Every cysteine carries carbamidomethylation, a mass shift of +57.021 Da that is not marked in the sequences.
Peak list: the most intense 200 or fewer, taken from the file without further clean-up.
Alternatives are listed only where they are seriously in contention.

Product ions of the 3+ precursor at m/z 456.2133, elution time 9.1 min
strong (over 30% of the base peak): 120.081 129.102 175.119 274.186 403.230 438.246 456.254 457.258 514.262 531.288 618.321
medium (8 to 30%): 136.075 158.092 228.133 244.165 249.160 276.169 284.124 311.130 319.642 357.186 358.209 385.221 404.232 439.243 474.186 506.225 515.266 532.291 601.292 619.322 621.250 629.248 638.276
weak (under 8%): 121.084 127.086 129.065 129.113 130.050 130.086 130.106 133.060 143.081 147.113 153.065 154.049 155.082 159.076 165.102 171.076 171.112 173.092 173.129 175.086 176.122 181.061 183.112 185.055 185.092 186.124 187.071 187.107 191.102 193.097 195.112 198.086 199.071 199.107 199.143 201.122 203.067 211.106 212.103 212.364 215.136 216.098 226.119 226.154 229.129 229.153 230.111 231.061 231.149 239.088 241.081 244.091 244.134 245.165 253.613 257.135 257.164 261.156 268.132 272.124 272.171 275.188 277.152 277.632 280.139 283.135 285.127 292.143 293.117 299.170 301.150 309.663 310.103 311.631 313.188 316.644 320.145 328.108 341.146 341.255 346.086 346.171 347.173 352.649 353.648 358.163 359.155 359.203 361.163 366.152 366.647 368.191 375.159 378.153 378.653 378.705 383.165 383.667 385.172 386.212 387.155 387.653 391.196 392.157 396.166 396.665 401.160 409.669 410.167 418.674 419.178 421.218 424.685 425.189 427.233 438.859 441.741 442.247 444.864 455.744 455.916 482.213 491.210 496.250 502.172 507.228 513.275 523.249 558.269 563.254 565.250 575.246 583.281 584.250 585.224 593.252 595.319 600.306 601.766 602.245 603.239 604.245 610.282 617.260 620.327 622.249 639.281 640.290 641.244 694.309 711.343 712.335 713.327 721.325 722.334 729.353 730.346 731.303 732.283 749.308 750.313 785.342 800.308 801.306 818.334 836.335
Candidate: FKDDDQSQEVR - very strong, 99%
PTMs: none; Molecular formula: C56H87N17O23; Monoisotopic mass: 1365.6161 Da; Precursor error: +1.5 ppm; Explained intensity: 46%; Bonds covered: 10 of 10; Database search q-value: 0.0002; Neutral mass: 1365.618 Da; Order not fixed by the main ion series: none
Annotation: 120.081 F immonium; 121.084 F immonium isotope; 129.113 R immonium; 158.092 y1-NH3; 175.119 y1; 176.122 y1 isotope; 198.086 internal QS-H2O; 203.067 internal DD-CO; 216.098 internal QS; 231.061 internal DD; 244.091 internal DQ; 253.613 b4(2+); 257.164 y2-NH3; 274.186 y2; 275.188 y2 isotope; 276.169 b2; 301.150 y5-NH3(2+); 309.663 y5(2+); 311.130 b5(2+); 311.631 b5(2+) isotope; 346.086 internal DDD; 359.155 internal KDD; 366.152 b6-H2O(2+); 366.647 b6-NH3(2+); 375.159 b6(2+); 385.221 y3-H2O; 391.196 b3; 403.230 y3; 404.232 y3 isotope; 409.669 b7-H2O(2+); 410.167 b7-H2O(2+) isotope; 418.674 b7(2+); 419.178 b7(2+) isotope; 474.186 b8-NH3(2+); 506.225 b4; 507.228 b4 isotope; 513.275 y4-H2O; 514.262 y4-NH3; 515.266 y4-NH3 isotope; 531.288 y4; 532.291 y4 isotope; 593.252 a5; 600.306 y5-H2O; 601.292 y5-NH3; 601.766 y10-NH3(2+); 603.239 b5-H2O; 604.245 b5-H2O isotope; 610.282 y10(2+); 618.321 y5; 619.322 y5 isotope; 620.327 y5 2nd isotope; 621.250 b5; 622.249 b5 isotope; 729.353 y6-NH3; 731.303 b6-H2O; 732.283 b6-NH3; 749.308 b6; 750.313 b6 isotope; 818.334 b7-H2O; 836.335 b7

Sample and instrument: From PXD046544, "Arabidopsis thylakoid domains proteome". The sample was sourced from Arabidopsis thaliana. Thylakoids from rosettes solubilised with digitonin, fractions pelleted by differential centrifugation; short SDS-PAGE, in-gel trypsin digestion; C18 nanoLC 60 min gradient, Q Exactive HF data-dependent MS/MS, iRT peptides spiked. Conditions of this sample: strain: Col-0; genotype: wild type; material: thylakoid stroma lamellae fraction. The protein sample was treated with trypsin for digestion. Fragmentation technique: HCD.